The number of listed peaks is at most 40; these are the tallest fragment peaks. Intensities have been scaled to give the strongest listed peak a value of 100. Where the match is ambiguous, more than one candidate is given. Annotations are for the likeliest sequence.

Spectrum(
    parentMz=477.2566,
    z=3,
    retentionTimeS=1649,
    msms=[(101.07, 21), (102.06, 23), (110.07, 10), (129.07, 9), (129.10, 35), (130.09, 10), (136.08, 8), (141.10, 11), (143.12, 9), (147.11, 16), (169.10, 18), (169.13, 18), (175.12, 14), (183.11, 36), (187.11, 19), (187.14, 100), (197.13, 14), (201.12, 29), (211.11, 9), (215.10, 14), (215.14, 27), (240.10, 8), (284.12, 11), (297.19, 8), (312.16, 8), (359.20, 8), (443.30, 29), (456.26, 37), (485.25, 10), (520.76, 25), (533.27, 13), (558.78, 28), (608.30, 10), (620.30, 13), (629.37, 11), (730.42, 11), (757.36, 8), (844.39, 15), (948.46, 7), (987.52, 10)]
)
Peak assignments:
- y(1), 147.11
- y(4), 443.30
- y(6), 629.37
- y(7), 730.42
- y(9), 987.52
- y(1)-H2O, 129.10
- y(1)-NH3, 130.09
- y(9)-H2O^2+, 485.25
- b(2)-H2O, 211.11
- b(3)-H2O, 312.16
- a(1), 102.06
- a(2), 201.12
- int. GEP, 284.12
- int. PAK, 297.19
- immonium Q, 101.07
Match: EVTIEQTGEPAKK
Probability: 90%
Mods: none | Chemical formula: C61H104N16O23 | Calculated monoisotopic mass: 1428.7460 Da | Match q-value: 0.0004 | Source protein: Heat shock protein 22 (Hsp22, P02515) | Residues: 150-162 | Protein's organism: Drosophila melanogaster | Observed mass: 1428.748 Da

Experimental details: Source species: Drosophila melanogaster. Digestion enzyme: trypsin. Fragmentation by HCD; spectra measured on Q Exactive.